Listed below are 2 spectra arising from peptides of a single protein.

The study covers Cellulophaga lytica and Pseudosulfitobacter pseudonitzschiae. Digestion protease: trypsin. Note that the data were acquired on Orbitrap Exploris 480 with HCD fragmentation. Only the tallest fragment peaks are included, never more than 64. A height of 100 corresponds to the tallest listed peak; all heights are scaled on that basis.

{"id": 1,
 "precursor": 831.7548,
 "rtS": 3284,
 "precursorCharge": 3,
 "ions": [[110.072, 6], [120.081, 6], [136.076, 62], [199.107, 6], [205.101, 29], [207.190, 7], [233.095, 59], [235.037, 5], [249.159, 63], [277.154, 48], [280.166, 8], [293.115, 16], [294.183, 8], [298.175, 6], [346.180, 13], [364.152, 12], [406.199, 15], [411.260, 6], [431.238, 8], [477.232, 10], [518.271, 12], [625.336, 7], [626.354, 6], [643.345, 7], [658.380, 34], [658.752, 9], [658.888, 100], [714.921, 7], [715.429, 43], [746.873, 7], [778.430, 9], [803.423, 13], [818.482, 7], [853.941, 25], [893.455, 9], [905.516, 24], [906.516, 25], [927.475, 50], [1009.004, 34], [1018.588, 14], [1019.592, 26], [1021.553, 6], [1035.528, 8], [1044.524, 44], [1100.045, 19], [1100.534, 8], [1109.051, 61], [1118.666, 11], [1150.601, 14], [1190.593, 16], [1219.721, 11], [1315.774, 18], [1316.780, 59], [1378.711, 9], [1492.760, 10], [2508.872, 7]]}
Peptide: LYEAYFTLNDIEKDFLSHFK [near certain]
Labelled peaks:
m/z 110.072: Imm-H
m/z 120.081: Imm-F
m/z 136.076: Imm-Y
m/z 249.159: a2
m/z 277.154: b2
m/z 293.115: internal YE
m/z 294.183: y2
m/z 364.152: internal YEA
m/z 406.199: b3
m/z 431.238: y3
m/z 477.232: b4
m/z 518.271: y4
m/z 746.873: y12(2+)
m/z 778.430: y6
m/z 803.423: y13(2+)
m/z 853.941: y14(2+)
m/z 893.455: y7
m/z 927.475: y15(2+)
m/z 1009.004: y16(2+)
m/z 1021.553: y8
m/z 1035.528: y17-H2O(2+)
m/z 1044.524: y17(2+)
m/z 1100.045: y18-H2O(2+)
m/z 1100.534: b18(2+)
m/z 1109.051: y18(2+)
m/z 1150.601: y9
m/z 1190.593: y19(2+)
m/z 1378.711: y11
m/z 1492.760: y12

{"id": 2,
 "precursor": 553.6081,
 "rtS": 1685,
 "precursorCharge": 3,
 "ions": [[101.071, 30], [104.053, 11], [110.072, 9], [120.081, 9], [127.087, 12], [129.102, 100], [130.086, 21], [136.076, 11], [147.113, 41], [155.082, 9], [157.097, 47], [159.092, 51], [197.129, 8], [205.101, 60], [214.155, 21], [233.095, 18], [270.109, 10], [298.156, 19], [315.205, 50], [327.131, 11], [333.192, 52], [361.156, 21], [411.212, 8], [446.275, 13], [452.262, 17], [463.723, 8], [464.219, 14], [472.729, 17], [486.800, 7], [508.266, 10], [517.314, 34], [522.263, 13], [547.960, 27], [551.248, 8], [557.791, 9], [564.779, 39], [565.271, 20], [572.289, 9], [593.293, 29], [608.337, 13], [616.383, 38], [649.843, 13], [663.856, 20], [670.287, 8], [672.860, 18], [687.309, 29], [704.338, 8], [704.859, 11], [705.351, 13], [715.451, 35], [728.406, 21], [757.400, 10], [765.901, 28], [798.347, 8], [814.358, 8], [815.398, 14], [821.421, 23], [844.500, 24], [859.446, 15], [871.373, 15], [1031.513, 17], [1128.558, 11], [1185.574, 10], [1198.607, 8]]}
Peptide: TMQLGPGDMYLHPAK [near certain]
Labelled peaks:
m/z 101.071: Imm-Q
m/z 104.053: Imm-M
m/z 110.072: Imm-H
m/z 129.102: y1-H2O
m/z 130.086: y1-NH3
m/z 136.076: Imm-Y
m/z 147.113: y1
m/z 205.101: a2
m/z 233.095: b2
m/z 270.109: internal PGD
m/z 315.205: y3
m/z 327.131: internal GPGD
m/z 361.156: b3
m/z 452.262: y4
m/z 564.779: y10(2+)
m/z 593.293: y11(2+)
m/z 649.843: y12(2+)
m/z 704.859: y13-H2O(2+)
m/z 705.351: y13-NH3(2+)
m/z 728.406: y6
m/z 859.446: y7
m/z 1031.513: y9
m/z 1128.558: y10
m/z 1185.574: y11
Likely interfering peptide: KWEAGDKEVVALWK, charge 3, m/z 553.64; its peaks: y2 333.192, y3 446.275, y4 517.314, y5 616.383, b6 687.309, y6 715.451, y7 844.500

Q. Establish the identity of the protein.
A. 3-hydroxyanthranilate 3,4-dioxygenase (nbaC, F0RFK7, Cellulophaga lytica).

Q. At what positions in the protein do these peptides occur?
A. TMQLGPGDMYLHPAK (78-92), LYEAYFTLNDIEKDFLSHFK (132-151).

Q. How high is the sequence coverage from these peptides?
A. 19% coverage, from 35 of 180 residues.